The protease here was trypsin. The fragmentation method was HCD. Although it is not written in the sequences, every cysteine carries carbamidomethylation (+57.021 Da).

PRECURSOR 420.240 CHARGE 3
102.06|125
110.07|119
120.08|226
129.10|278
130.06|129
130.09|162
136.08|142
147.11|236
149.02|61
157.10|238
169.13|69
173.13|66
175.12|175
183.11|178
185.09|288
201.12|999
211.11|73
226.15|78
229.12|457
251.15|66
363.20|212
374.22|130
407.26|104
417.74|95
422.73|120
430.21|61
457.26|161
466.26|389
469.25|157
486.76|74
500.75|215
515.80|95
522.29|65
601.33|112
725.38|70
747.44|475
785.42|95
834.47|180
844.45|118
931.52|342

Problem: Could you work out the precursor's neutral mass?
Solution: First m/z − 1.00728, then × 3: 1257.698 Da.

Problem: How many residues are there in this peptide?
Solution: 11 amino acid residues.

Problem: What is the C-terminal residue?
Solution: K (lysine).

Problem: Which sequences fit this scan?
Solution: VEVPSPKDFLK (99%)

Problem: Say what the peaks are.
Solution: 147.11 is y1; 407.26 is y3; 522.29 is y4; 747.44 is y6; 374.22 is y6^2+; 834.47 is y7; 417.74 is y7^2+; 931.52 is y8; 466.26 is y8^2+; 515.80 is y9^2+; 229.12 is b2; 129.10 is y1-H2O; 130.09 is y1-NH3; 457.26 is y8-H2O^2+; 211.11 is b2-H2O; 201.12 is a2; 157.10 is int PS-CO; 185.09 is int PS; 226.15 is int PK; 601.33 is int PKDFL; 102.06 is imm(E); 120.08 is imm(F)

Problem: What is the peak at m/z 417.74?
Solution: The identity of the m/z 417.74 peak is y7^2+: the last 7 residues (SPKDFLK), charge 2+.